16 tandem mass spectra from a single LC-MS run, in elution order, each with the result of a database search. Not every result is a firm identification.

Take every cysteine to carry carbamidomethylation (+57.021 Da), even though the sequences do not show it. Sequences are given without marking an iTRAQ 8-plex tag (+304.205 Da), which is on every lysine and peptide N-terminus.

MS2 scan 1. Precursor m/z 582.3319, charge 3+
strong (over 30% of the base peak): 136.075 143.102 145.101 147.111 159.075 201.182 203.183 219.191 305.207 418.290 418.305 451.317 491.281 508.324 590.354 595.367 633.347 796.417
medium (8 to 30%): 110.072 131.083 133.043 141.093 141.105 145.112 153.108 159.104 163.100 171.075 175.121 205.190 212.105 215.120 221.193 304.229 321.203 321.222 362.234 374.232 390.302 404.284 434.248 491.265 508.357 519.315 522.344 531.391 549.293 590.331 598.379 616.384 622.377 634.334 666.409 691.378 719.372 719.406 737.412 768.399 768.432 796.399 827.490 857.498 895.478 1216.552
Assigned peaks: [(136.075, "immonium Y"), (404.284, "b1"), (451.317, "y1"), (519.315, "b2"), (622.377, "y3"), (633.347, "b4"), (737.412, "y4"), (796.417, "b5"), (895.478, "b6")]
Peptide candidates: {"VDGGYVLN[Deamidated]GNK": 0.85}
Modified residues: deamidation on N8 | Elemental formula: C63[13C]14H125N19[15N]2O24 | Calculated monoisotopic mass: 1743.9617 Da | Cleavages seen: 8 of 10 | Measured neutral mass: 1743.974 Da

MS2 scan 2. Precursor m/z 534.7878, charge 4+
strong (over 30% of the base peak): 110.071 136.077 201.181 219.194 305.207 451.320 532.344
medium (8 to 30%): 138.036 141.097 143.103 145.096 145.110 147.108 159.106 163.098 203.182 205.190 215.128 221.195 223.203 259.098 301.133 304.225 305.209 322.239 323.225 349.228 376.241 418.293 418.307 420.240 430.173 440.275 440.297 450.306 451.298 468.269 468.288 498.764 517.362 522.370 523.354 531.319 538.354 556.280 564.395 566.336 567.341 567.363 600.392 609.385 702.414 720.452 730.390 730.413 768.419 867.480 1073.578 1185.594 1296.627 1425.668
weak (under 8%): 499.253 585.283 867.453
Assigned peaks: [(110.071, "immonium H"), (136.077, "immonium Y"), (430.173, "internal YHE"), (440.275, "a1"), (451.320, "y1"), (468.269, "b1"), (498.764, "b5 2+"), (556.280, "b6 2+"), (564.395, "y2"), (567.341, "b2"), (702.414, "a3"), (730.413, "b3"), (867.480, "b4"), (1296.627, "b8"), (1425.668, "b9")]
Peptide candidates: {"YVYHEN[Deamidated]GQEFIK": 0.95}
Modified residues: deamidation on N6 | Elemental formula: C85[13C]14H146N22[15N]2O28 | Calculated monoisotopic mass: 2135.1149 Da | Cleavages seen: 10 of 11 | Measured neutral mass: 2135.122 Da

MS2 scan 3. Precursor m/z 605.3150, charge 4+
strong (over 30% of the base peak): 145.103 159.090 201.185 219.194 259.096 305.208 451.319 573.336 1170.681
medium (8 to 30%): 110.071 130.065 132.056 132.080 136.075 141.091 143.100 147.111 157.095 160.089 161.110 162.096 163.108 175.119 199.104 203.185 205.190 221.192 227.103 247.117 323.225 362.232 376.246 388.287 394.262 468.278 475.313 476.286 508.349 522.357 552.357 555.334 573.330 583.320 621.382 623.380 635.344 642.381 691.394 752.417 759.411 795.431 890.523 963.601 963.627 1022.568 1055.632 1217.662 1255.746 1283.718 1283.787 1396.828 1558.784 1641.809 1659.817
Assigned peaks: [(136.075, "immonium Y"), (159.090, "immonium W"), (175.119, "y1"), (468.278, "b1"), (476.286, "y4"), (555.334, "y5-H2O"), (573.336, "y5"), (759.411, "y6"), (1217.662, "b5"), (1558.784, "b8"), (1641.809, "b9-H2O"), (1659.817, "b9")]
Peptide candidates: {"YN[Deamidated]N[Deamidated]SKPEDTWPTISR": 0.95}
Modified residues: deamidation on N2 and deamidation on N3 | Elemental formula: C93[13C]14H164N26[15N]2O35 | Calculated monoisotopic mass: 2417.2324 Da | Cleavages seen: 7 of 14 | Protein match: Uncharacterized protein (Ahy_B05g073762, A0A444YWX2) | Position in protein: 324-338 | Measured neutral mass: 2417.231 Da

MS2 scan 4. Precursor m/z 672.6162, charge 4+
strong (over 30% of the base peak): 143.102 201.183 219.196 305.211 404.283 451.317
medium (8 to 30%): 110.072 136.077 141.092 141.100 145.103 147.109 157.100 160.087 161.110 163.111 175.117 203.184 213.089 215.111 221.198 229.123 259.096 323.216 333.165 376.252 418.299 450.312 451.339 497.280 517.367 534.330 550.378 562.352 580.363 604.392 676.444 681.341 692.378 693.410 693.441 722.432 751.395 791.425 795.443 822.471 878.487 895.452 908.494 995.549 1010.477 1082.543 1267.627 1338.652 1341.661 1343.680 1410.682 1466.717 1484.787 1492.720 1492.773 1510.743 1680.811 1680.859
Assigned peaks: [(136.077, "immonium Y"), (305.211, "whole tag"), (451.317, "y1"), (550.378, "y2"), (722.432, "y4"), (1082.543, "b6"), (1267.627, "b9"), (1338.652, "b10"), (1492.720, "b12-H2O"), (1510.743, "b12"), (1680.859, "b14")]
Peptide candidates: {"YDIDRN[Deamidated]GGAAATVAVNAGDVK via the M+1 peak": 0.40, "YDIDRN[Deamidated]GGAAATVAVN[Deamidated]AGDVK": 0.25}
Measured neutral mass: 2686.436 Da (M+1 peak)

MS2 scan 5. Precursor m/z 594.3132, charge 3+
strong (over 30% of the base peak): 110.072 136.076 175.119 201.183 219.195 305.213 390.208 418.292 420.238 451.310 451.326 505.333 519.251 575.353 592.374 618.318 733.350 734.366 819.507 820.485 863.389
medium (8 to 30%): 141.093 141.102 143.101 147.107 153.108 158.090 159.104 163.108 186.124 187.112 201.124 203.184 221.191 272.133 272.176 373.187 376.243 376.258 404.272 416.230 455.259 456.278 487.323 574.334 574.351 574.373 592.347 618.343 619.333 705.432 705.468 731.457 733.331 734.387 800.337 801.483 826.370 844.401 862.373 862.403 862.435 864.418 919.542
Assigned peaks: [(158.090, "y1-NH3"), (175.119, "y1"), (272.133, "y2-NH3"), (305.213, "whole tag"), (373.187, "y3-NH3"), (390.208, "y3"), (418.292, "b1"), (487.323, "b2-H2O"), (505.333, "b2"), (519.251, "y4"), (574.351, "b3-H2O"), (618.318, "y5"), (705.432, "b4"), (733.350, "y6"), (820.485, "b5"), (862.403, "y7"), (919.542, "b6")]
Peptide candidates: {"LSSIN[Deamidated]VEN[Deamidated]VETNR": 0.99}
Modified residues: deamidation on N5 and deamidation on N8 | Elemental formula: C67[13C]7H125N20[15N]O29 | Calculated monoisotopic mass: 1779.9157 Da | Cleavages seen: 10 of 12 | Protein match: Fructose-bisphosphate aldolase (Ahy_A07g032979, T2B9M0) | Position in protein: 40-52 | Measured neutral mass: 1779.918 Da

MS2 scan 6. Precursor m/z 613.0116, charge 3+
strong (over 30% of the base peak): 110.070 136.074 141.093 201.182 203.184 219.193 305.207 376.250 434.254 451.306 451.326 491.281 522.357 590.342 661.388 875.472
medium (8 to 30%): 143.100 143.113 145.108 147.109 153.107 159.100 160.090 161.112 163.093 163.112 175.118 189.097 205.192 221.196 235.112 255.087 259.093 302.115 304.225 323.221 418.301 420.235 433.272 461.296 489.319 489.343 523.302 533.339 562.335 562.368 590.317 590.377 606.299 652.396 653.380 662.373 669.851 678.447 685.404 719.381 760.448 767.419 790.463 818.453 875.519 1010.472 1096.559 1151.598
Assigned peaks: [(136.074, "immonium Y"), (434.254, "b1"), (451.326, "y1"), (491.281, "b2"), (522.357, "y2"), (590.342, "b3"), (661.388, "b4"), (760.448, "b5"), (875.472, "b6"), (1151.598, "b8")]
Peptide candidates: {"EGVAVDFEYAK via the M+1 peak": 0.99}
Modified residues: only the fixed ones | Elemental formula: C70[13C]14H130N18[15N]2O25 | Calculated monoisotopic mass: 1834.9926 Da | Cleavages seen: 9 of 10 | Protein match: L-ascorbate peroxidase (Ahy_Scaffold1g107121, A0A444WUK2) | Position in protein: 4-14 | Measured neutral mass: 1836.013 Da (M+1 peak)

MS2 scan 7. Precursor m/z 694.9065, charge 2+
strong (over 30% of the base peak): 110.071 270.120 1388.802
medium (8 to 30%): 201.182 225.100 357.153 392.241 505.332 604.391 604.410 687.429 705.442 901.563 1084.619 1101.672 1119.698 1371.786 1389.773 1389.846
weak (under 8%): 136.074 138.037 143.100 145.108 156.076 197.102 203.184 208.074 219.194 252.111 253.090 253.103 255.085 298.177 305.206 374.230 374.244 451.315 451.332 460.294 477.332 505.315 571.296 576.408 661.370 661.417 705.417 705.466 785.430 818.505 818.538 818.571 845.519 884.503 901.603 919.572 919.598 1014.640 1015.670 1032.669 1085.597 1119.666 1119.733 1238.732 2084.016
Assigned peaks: [(110.071, "immonium H"), (252.111, "y2-H2O"), (253.090, "y2-NH3"), (270.120, "y2"), (357.153, "y3"), (392.241, "b1"), (477.332, "a2"), (505.332, "b2"), (576.408, "a3"), (604.391, "b3"), (687.429, "b4-H2O"), (705.442, "b4"), (785.430, "y7"), (818.538, "b5"), (901.563, "b6-H2O"), (919.572, "b6"), (1014.640, "b7-H2O"), (1032.669, "b7"), (1101.672, "b8-H2O"), (1119.698, "b8"), (1238.732, "b9-H2O"), (1388.802, "prec")]
Peptide candidates: {"SLVTLTLSHN": 0.99}
Modified residues: only the fixed ones | Elemental formula: C54[13C]7H105N16[15N]O19 | Calculated monoisotopic mass: 1387.7978 Da | Cleavages seen: 8 of 9 | Measured neutral mass: 1387.798 Da | Termini: one end was not made by the enzyme

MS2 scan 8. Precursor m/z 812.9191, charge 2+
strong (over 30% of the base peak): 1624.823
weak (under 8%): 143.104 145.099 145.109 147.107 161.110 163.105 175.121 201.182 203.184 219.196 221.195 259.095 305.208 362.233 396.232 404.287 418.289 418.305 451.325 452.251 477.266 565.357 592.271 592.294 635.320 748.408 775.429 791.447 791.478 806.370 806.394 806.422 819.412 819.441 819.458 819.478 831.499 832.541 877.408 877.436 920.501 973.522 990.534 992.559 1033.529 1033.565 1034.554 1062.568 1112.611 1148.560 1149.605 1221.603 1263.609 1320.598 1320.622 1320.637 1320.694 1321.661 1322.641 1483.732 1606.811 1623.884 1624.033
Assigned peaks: [(175.121, "y1"), (362.233, "b1"), (477.266, "b2"), (592.294, "b3"), (635.320, "y5"), (748.408, "y6"), (806.394, "b5"), (819.441, "y7"), (877.408, "b6"), (1033.529, "y9"), (1148.560, "y10"), (1263.609, "y11"), (1624.823, "prec")]
Peptide candidates: {"GN[Deamidated]DVDAIFNQAR": 0.75}
Measured neutral mass: 1623.824 Da

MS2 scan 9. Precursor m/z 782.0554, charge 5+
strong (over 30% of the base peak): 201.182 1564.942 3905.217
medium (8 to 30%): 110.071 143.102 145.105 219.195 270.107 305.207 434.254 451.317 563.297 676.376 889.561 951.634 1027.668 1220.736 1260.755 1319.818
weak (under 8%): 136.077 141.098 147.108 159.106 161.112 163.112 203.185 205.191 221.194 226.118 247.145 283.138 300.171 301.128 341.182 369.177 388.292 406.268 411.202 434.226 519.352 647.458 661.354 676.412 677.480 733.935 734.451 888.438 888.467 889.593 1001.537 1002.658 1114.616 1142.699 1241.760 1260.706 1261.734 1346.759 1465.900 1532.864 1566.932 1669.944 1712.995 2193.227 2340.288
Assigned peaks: [(110.071, "immonium H"), (136.077, "immonium Y"), (270.107, "internal PGD"), (283.138, "internal PQG"), (369.177, "internal PGDV"), (406.268, "b1"), (451.317, "y1"), (519.352, "b2"), (676.412, "y7-H2O 2+"), (733.935, "b8 2+"), (951.634, "b3"), (1027.668, "y4"), (1142.699, "y5"), (1220.736, "b6"), (1241.760, "y6"), (1319.818, "b7"), (1532.864, "y8"), (1669.944, "y9"), (1712.995, "b10"), (2193.227, "y14"), (2340.288, "y15"), (3905.217, "prec")]
Peptide candidates: {"TLKPGDVFVFPQGQLHYQVN[Deamidated]SGKK via the M+1 peak": 0.90}
Modified residues: deamidation on N20 | Elemental formula: C152[13C]28H286N44[15N]4O47 | Calculated monoisotopic mass: 3904.2286 Da | Cleavages seen: 14 of 23 | Protein match: Germin-like protein (Ahy_A09g045604, A0A445BMQ6) | Position in protein: 137-160 | Measured neutral mass: 3905.241 Da (M+1 peak)

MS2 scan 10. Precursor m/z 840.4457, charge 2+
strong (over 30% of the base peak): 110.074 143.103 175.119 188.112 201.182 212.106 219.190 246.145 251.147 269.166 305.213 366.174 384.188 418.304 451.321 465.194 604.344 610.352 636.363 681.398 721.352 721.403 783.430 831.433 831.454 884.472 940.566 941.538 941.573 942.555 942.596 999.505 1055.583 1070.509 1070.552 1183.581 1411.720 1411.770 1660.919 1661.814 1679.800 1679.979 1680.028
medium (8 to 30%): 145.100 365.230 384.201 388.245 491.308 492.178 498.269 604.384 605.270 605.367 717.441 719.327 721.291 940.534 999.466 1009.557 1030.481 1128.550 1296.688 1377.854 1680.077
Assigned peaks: [(110.074, "immonium H"), (269.166, "y2"), (305.213, "whole tag"), (366.174, "y3-H2O"), (384.188, "y3"), (610.352, "y5"), (636.363, "b3"), (681.398, "y6"), (783.430, "b4"), (831.433, "prec-H2O 2+"), (884.472, "b5"), (999.505, "b6"), (1070.552, "b7"), (1296.688, "b9"), (1411.720, "b10")]
Peptide candidates: {"TTEFTN[Deamidated]AIIDHL": 0.99}
Modified residues: deamidation on N6 | Elemental formula: C68[13C]7H118N17[15N]O25 | Calculated monoisotopic mass: 1678.8721 Da | Cleavages seen: 7 of 11 | Measured neutral mass: 1678.877 Da

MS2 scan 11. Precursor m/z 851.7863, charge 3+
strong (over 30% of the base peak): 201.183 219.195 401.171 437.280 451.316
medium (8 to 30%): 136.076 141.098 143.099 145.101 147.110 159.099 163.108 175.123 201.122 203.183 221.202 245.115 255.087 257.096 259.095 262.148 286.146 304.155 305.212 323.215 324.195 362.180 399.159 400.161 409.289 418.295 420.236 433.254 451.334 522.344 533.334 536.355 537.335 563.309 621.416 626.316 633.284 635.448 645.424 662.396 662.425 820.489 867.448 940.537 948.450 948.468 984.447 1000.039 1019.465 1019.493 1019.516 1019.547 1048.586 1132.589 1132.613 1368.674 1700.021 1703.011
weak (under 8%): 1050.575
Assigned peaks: [(305.212, "whole tag"), (420.236, "b1"), (451.316, "y1"), (662.425, "y3"), (820.489, "y5"), (948.450, "b6"), (1019.493, "b7"), (1048.586, "y7"), (1132.589, "b8")]
Peptide candidates: {"N[Deamidated]QADVDAIMLEIDGTPNK": 0.70}
Measured neutral mass: 2552.337 Da

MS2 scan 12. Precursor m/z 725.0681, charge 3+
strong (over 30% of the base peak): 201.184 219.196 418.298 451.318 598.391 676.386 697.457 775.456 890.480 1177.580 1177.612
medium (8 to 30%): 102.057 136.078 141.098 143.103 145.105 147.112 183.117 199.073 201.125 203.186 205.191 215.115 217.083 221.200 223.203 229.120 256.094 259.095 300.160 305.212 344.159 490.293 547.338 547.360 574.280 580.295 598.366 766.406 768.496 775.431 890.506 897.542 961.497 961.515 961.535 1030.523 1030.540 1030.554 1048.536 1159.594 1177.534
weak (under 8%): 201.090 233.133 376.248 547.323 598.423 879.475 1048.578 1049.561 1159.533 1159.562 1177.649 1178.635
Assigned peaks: [(102.057, "immonium E"), (199.073, "internal SE-H2O"), (201.125, "internal EV-CO"), (217.083, "internal SE"), (229.120, "internal EV"), (259.095, "internal EE"), (305.212, "whole tag"), (418.298, "b1"), (451.318, "y1"), (490.293, "y6-NH3 2+"), (547.338, "b2"), (598.391, "y2"), (676.386, "b3"), (697.457, "y3"), (768.496, "y4"), (775.456, "b4"), (890.480, "b5"), (897.542, "y5"), (961.515, "b6"), (1030.540, "b7-H2O"), (1048.536, "b7"), (1159.594, "b8-H2O"), (1177.580, "b8")]
Peptide candidates: {"LEEVDASEVEAVFK": 0.99}
Modified residues: only the fixed ones | Elemental formula: C83[13C]14H157N21[15N]2O32 | Calculated monoisotopic mass: 2172.1775 Da | Cleavages seen: 13 of 13 | Measured neutral mass: 2172.182 Da

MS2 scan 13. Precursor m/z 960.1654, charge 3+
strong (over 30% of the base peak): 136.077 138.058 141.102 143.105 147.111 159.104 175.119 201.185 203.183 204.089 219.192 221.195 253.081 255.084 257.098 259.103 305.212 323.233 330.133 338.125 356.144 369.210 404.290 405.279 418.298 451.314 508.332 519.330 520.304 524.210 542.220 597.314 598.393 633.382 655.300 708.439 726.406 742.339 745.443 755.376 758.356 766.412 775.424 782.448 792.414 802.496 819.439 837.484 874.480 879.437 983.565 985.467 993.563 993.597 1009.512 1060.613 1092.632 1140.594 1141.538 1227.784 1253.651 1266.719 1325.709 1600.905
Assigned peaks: [(136.077, "immonium Y"), (305.212, "whole tag"), (451.314, "y1"), (598.393, "y2"), (745.443, "y3"), (1009.512, "b7"), (1060.613, "y6"), (1253.651, "b9")]
Peptide candidates: {"AM[Oxidation]ALNMGMLASYDQSVEFFK via the M+1 peak": 0.15, "AMALNM[Oxidation]GMLASYDQSVEFFK via the M+1 peak": 0.10, "ILGSHDRDQSVDRADLDDDK": 0.05}
Measured neutral mass: 2877.474 Da (M+1 peak)

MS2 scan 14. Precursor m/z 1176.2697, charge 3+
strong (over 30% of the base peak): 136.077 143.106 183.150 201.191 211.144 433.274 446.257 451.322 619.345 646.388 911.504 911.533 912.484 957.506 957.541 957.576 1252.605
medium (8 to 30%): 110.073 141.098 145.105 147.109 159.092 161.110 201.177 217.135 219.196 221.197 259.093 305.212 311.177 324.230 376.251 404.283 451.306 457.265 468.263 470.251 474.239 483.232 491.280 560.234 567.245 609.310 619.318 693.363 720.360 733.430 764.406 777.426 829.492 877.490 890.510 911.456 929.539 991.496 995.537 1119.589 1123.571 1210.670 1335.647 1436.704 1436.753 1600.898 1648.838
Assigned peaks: [(110.073, "immonium H"), (136.077, "immonium Y"), (159.092, "immonium W"), (311.177, "internal PGVG"), (433.274, "b1"), (470.251, "y4"), (474.239, "internal PGVGY"), (483.232, "internal VGYY"), (619.345, "b3"), (829.492, "b5"), (911.504, "y9"), (957.541, "b6"), (991.496, "y10-NH3"), (1123.571, "y11"), (1210.670, "b9"), (1252.605, "y12"), (1648.838, "y15")]
Peptide candidates: {"QGEPLQPGVGYYVWPLWEDN[Ammonia-loss]GGLTLGHTR": 0.40}
Measured neutral mass: 3525.787 Da

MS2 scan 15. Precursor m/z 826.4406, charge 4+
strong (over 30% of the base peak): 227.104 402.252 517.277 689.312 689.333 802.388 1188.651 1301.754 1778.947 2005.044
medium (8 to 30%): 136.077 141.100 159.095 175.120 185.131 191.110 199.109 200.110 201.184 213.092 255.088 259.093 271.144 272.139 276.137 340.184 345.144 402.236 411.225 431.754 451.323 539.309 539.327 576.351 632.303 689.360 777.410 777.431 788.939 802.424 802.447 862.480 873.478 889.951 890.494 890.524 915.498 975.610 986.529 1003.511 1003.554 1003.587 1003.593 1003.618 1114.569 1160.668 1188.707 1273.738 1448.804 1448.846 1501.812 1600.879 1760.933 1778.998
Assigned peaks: [(175.120, "y1"), (185.131, "internal LA"), (199.109, "internal PE-CO"), (227.104, "internal PE"), (272.139, "y2-NH3"), (276.137, "internal FQ"), (402.252, "y3"), (411.225, "internal PELA"), (517.277, "y4"), (576.351, "b2"), (632.303, "y5"), (689.312, "y6"), (777.410, "b4"), (788.939, "b11 2+"), (873.478, "b5-NH3"), (890.494, "b5"), (915.498, "y8"), (986.529, "y9"), (1003.587, "b6"), (1114.569, "y10"), (1160.668, "a8"), (1188.651, "b8"), (1301.754, "b9"), (1448.804, "b10"), (1760.933, "b13-H2O"), (1778.947, "b13"), (2005.044, "b15")]
Peptide candidates: {"RDSNLIGQLFQSDPELAQAILGN[Deamidated]DLNR": 0.99}
Modified residues: deamidation on N23 | Elemental formula: C135[13C]7H232N41[15N]O48 | Calculated monoisotopic mass: 3301.7209 Da | Cleavages seen: 18 of 26 | Measured neutral mass: 3301.733 Da

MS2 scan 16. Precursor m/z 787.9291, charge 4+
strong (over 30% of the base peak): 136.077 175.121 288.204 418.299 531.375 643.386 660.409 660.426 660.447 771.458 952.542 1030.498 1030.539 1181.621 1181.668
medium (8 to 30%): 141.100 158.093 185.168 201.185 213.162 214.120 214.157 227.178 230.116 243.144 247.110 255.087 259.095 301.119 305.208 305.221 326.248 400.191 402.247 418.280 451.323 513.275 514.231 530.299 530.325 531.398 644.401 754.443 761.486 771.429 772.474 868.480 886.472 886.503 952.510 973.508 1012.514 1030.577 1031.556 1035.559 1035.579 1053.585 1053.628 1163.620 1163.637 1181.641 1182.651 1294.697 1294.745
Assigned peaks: [(136.077, "immonium Y"), (158.093, "y1-NH3"), (175.121, "y1"), (213.162, "internal LV"), (214.120, "internal VN"), (227.178, "internal IL"), (230.116, "internal TQ"), (259.095, "internal EE"), (288.204, "y2"), (326.248, "internal ILV"), (402.247, "y3"), (418.299, "b1"), (513.275, "y4-NH3"), (530.299, "y4"), (531.375, "b2"), (643.386, "y5"), (660.426, "b3"), (771.458, "y6"), (886.472, "y7"), (952.542, "b5"), (973.508, "y8"), (1012.514, "y9-H2O"), (1030.539, "y9"), (1035.559, "b6-H2O"), (1053.585, "b6"), (1163.620, "b7-H2O"), (1181.641, "b7"), (1182.651, "b7 M+1"), (1294.697, "b8")]
Peptide candidates: {"LLEEYTQILVVNADNVGSN[Deamidated]QLQNIR": 0.95}
Modified residues: deamidation on N19 | Elemental formula: C130[13C]7H226N37[15N]O46 | Calculated monoisotopic mass: 3147.6719 Da | Cleavages seen: 16 of 24 | Measured neutral mass: 3147.687 Da

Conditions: Species sampled: Arachis hypogaea. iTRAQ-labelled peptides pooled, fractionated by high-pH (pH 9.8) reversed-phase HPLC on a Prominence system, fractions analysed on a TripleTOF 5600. Sample details: run type: fraction series; material: shell; extract: high-pH reversed-phase peptide fraction; itraq channels: mixed treatment conditions. Digestion enzyme: trypsin. Instrument | TripleTOF 5600.